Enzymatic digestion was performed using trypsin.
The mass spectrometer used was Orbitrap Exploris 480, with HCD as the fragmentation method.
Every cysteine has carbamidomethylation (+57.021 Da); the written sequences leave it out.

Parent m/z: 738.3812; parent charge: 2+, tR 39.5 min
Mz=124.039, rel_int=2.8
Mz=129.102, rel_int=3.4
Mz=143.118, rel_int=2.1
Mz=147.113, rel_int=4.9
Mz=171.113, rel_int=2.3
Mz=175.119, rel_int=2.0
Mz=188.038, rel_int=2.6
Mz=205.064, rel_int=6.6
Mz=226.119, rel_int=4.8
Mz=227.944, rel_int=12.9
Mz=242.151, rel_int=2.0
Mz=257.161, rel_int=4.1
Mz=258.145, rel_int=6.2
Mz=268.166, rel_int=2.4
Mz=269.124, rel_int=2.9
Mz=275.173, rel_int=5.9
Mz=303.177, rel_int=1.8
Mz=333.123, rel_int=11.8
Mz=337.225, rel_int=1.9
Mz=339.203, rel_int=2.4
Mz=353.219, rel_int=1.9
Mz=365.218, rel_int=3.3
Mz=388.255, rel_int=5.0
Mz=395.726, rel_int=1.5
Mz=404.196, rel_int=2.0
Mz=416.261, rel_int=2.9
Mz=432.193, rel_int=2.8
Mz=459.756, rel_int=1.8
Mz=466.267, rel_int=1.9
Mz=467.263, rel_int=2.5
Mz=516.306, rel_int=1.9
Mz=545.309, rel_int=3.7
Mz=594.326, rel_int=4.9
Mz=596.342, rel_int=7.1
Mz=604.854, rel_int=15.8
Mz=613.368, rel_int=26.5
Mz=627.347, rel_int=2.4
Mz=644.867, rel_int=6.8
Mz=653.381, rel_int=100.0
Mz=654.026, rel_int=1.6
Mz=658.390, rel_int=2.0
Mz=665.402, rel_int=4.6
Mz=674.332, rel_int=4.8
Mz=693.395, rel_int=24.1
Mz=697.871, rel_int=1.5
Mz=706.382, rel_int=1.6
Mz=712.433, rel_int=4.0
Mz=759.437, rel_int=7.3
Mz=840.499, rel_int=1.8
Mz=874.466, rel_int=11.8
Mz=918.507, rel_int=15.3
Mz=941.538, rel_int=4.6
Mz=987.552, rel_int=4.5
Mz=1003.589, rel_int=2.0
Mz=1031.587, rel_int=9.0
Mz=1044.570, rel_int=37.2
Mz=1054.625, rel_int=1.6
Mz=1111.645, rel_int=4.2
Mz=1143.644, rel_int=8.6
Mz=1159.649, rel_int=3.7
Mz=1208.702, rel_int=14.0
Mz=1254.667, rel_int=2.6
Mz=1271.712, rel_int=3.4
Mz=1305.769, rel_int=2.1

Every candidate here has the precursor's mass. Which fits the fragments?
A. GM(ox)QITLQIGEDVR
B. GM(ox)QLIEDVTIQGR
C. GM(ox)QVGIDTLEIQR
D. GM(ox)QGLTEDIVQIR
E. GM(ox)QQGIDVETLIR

GM(ox)QVGIDTLEIQR, listed as C. Match counts for b and y ions: 5 for A, 5 for B, 14 for C, 6 for D and 5 for E.

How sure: confident
Ions assigned:
175.119 y1
303.177 y2
416.261 y3
545.309 y4
658.390 y5
759.437 y6
874.466 y7
987.552 y8
1044.570 y9
1143.644 y10
1271.712 y11
205.064 b2
333.123 b3
432.193 b4
1254.667 y11-NH3
627.347 y11-H2O++
269.124 b3-CH4SO
404.196 a4
706.382 p-CH4SO++